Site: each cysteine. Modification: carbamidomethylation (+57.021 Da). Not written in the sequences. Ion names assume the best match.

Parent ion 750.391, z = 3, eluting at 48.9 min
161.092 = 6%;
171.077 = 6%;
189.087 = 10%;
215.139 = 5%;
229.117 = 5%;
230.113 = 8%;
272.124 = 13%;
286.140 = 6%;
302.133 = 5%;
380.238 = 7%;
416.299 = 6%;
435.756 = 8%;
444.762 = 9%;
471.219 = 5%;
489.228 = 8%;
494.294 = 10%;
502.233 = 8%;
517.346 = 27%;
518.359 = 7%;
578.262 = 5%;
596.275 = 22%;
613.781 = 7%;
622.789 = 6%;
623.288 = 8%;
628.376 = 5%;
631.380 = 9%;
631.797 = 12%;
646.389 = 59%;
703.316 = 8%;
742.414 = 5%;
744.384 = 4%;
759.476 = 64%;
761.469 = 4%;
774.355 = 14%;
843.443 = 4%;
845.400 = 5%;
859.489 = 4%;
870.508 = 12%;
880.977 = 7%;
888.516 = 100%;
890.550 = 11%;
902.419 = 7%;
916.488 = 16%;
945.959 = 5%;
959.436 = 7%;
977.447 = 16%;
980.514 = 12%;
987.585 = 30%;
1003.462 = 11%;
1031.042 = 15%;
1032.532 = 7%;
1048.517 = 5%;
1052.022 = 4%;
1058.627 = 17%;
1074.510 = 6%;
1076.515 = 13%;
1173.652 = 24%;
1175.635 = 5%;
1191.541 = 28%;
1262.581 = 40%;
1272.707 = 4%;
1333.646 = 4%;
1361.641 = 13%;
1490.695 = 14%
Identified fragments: 416.299 = y3, 517.346 = y4, 646.389 = y5, 759.476 = y6, 380.238 = y6^2, 888.516 = y7, 444.762 = y7^2, 987.585 = y8, 494.294 = y8^2, 1058.627 = y9, 1173.652 = y10, 1272.707 = y11, 880.977 = y15^2, 916.488 = y16^2, 980.514 = y17^2, 1031.042 = y18^2, 189.087 = b2, 489.228 = b5, 977.447 = b9, 1076.515 = b10, 1191.541 = b11, 596.275 = b11^2, 1262.581 = b12, 631.797 = b12^2, 1361.641 = b13, 1490.695 = b14, 1052.022 = b19^2, 628.376 = y5-H2O, 870.508 = y7-H2O, 435.756 = y7-H2O^2, 171.077 = b2-H2O, 272.124 = b3-H2O, 471.219 = b5-H2O, 959.436 = b9-H2O, 622.789 = b12-H2O^2, 623.288 = b12-NH3^2, 161.092 = a2, 1048.517 = a10, 1333.646 = a13, 744.384 = precursor-H2O^3, 215.139 = int. TL, 229.117 = int. VE, 230.113 = int. TQ, 286.140 = int. VDA, 302.133 = int. SVD
Candidate: STTQANRMSVDAVEIETLRK
Reliability: confident
Monoisotopic mass: 2248.1481 Da | From protein: General transcription factor II-I (GTF2I, P78347) | Order taken from the database: S1-T2, N6-S9, L18-R19

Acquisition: The analysed material came from Homo sapiens. Conditions of this sample: strain: U2OS; treatment: hydroxyurea; time: 24 h; extract: His10-SUMO-2 conjugate purification (denaturing). Cleavage enzyme: trypsin. Fragmentation was carried out by HCD.